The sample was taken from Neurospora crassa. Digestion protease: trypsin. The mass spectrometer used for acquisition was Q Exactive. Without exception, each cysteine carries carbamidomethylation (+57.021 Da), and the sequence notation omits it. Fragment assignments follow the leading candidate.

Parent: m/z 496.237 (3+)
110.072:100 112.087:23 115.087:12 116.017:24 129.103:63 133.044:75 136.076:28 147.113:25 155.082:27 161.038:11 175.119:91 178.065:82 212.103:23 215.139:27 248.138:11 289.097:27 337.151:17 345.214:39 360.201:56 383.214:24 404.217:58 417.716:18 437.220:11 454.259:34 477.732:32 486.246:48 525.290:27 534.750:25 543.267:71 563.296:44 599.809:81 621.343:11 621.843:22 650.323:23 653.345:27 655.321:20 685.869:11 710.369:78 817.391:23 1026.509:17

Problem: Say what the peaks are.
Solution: imm. H = 110.072, imm. R-NH3 = 112.087, a1 = 133.044, imm. Y = 136.076, y1 = 175.119, b2 = 289.097, y5++ = 360.201, y6++ = 417.716, y7-NH3++ = 477.732, y7++ = 486.246, y8-NH3++ = 534.750, y8++ = 543.267, y4 = 563.296, y9++ = 599.809, y10-NH3++ = 655.321, y6-NH3 = 817.391

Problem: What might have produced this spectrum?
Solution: CQINHDRPQYR
Reliability: confident, 99%

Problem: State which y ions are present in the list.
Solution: y1, y4, y5, y6, y7, y8 and y9.